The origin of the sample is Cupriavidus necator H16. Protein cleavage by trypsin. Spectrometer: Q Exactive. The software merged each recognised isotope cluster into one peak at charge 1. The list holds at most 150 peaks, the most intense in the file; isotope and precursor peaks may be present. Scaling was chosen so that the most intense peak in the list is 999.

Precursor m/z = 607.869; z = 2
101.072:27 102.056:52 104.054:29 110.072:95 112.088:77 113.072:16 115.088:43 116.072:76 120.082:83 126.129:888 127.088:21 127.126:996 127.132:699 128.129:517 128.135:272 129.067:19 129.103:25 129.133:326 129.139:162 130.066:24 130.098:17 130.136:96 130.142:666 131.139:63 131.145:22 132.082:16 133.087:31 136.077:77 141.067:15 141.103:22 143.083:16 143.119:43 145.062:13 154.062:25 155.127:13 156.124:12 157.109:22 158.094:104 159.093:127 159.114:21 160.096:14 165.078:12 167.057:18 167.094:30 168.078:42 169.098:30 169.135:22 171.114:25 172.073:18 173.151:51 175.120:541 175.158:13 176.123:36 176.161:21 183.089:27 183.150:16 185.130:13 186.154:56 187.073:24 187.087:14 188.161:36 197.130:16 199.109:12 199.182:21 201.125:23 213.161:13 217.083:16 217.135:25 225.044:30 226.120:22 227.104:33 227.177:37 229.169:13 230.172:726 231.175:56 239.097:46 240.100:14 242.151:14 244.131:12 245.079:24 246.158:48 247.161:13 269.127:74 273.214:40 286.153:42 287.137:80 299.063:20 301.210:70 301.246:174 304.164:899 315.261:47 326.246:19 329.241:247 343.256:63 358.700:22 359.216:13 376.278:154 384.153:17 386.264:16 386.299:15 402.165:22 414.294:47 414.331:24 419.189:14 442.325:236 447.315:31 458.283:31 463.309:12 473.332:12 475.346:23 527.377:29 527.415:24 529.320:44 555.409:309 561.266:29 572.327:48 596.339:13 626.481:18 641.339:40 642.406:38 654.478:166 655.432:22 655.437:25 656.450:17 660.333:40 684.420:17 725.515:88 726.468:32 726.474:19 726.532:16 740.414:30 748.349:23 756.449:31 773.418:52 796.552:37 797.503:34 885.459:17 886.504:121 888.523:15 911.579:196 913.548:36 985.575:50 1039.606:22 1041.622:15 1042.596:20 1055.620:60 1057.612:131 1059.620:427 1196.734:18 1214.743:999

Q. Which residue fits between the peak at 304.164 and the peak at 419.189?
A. The peaks are 115.025 apart, matching aspartate (D) with residue mass 115.027.

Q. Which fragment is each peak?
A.
175.12  y1
304.16  y2
419.19  y3
561.27  y5
660.33  y6
773.42  y7
886.50  y8
329.24  b1
442.33  b2
555.41  b3
654.48  b4
725.52  b5
796.55  b6
911.58  b7
157.11  y1-H2O
158.09  y1-NH3
286.15  y2-H2O
287.14  y2-NH3
402.17  y3-NH3
301.25  a1
414.33  a2
527.42  a3
626.48  a4
1214.74  precursor
242.15  internal-VAA
326.25  internal-LLV
102.06  imm(E)
112.09  imm(R-NH3)
230.17  cleaved tag
126.13  reporter ion
127.13  reporter ion
127.13  reporter ion
128.13  reporter ion
128.14  reporter ion
129.13  reporter ion
129.14  reporter ion
130.14  reporter ion
130.14  reporter ion
131.14  reporter ion
131.15  reporter ion
176.12  y1 iso1
231.18  cleaved tag iso1

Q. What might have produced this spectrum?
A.
#1 [TMT6plex]-VLLVAADER (firm, 99%)

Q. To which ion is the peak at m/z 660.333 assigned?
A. The ion y6 gives the peak at m/z 660.333; it corresponds to the last 6 residues (VAADER), charge 1+.

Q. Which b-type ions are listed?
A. b1, b2, b3, b4, b5, b6 and b7.